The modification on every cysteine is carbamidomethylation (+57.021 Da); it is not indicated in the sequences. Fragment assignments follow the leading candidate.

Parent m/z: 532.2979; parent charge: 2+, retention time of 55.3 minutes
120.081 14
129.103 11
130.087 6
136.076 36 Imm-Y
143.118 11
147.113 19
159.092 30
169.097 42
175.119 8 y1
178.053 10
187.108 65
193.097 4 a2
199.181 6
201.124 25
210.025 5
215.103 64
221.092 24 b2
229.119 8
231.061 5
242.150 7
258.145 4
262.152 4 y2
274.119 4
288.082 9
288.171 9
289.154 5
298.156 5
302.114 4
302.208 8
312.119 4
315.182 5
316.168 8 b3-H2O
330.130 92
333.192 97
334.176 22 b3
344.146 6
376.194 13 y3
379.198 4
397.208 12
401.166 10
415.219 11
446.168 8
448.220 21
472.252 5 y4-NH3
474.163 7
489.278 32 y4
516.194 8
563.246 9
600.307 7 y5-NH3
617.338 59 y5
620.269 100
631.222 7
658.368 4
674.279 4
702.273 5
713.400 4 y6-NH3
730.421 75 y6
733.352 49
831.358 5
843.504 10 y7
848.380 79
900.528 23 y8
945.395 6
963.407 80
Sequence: YGILQINSR
ID confidence: secure
Other possibilities: n/a
Elemental formula: C47H78N14O14; Monoisotopic mass: 1062.5822 Da; Explained intensity: 25%; Bonds covered: 8 of 8; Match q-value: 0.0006; Organism: Gallus gallus; Observed mass: 1062.581 Da; Termini: one end was not made by the enzyme; Residues whose order the peaks leave open: none

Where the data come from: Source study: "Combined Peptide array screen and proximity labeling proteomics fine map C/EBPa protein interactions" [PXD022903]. Organism of origin: Homo sapiens. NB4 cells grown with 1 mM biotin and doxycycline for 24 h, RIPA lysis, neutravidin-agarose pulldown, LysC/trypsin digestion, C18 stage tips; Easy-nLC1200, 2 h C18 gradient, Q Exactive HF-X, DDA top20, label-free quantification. Sample details: strain: NB4; material: cells; extract: neutravidin pulldown of biotinylated proteins; method: BioID, label-free DDA, Q Exactive HF-X. The proteins were cleaved with trypsin. The peptide ions were fragmented by HCD.